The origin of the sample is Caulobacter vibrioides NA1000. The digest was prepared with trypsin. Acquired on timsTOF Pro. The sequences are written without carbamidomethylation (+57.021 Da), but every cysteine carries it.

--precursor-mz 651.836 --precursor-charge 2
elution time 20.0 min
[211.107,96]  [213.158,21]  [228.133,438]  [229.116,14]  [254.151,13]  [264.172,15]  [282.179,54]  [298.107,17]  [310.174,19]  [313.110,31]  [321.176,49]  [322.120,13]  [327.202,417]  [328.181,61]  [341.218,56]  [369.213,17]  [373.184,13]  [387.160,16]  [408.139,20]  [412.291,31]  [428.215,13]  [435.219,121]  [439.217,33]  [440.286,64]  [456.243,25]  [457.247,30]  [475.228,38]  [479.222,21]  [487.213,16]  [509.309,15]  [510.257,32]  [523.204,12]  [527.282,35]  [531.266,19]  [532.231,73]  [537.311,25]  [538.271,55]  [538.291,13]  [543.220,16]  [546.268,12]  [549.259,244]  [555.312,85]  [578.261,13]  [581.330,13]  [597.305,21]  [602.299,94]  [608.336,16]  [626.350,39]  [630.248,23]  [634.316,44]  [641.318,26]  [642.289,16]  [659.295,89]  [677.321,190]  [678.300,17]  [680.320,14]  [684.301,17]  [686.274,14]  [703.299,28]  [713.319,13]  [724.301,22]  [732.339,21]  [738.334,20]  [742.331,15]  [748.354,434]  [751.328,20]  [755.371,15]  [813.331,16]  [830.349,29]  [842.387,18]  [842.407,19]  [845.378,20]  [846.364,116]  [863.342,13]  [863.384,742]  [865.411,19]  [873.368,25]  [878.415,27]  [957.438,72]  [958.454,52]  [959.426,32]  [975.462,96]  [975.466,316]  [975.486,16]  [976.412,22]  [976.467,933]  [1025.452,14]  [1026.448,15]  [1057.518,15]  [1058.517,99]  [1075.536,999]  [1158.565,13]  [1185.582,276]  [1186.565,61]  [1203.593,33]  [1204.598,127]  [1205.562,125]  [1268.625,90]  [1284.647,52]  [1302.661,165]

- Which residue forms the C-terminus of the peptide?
  Lysine (K).

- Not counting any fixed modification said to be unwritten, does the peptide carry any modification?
  No modifications to list.

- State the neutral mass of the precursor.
  1301.657 Da; that is (m/z − 1.00728) times 2.

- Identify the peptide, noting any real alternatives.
  VQVLDAQNNSSK [0.99]

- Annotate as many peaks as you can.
  - 1075.536: y10
- 976.467: y9
- 863.384: y8
- 228.133: b2
- 748.354: y7
- 327.202: b3
- 1185.582: y11-H2O
- 549.259: y5
- 677.321: y6
- 1302.661: p
- 435.219: y4
- 846.364: y8-NH3
- 1058.517: y10-NH3
- 211.107: b2-NH3
- 602.299: y11^2+
- 555.312: b5
- 532.231: y5-NH3
- 440.286: b4
- 1186.565: y11-NH3
- 341.218: int QVL
- 538.271: y10^2+
- 958.454: y9-H2O
- 321.176: y3
- 626.350: b6
- 1203.593: y11
- 412.291: a4
- 456.243: int QVLD
- 213.158: int VL
- 845.378: y8-H2O
- 310.174: b3-NH3
- 608.336: b6-H2O
- 1057.518: y10-H2O
- 229.116: int LD
- 428.215: int LDAQ
- 538.291: b5-NH3

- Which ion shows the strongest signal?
  The peak at m/z 1075.536 is assigned to y10, which represents the last 10 residues (VLDAQNNSSK), charge 1+.

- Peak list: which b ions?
  b2, b3, b4, b5 and b6.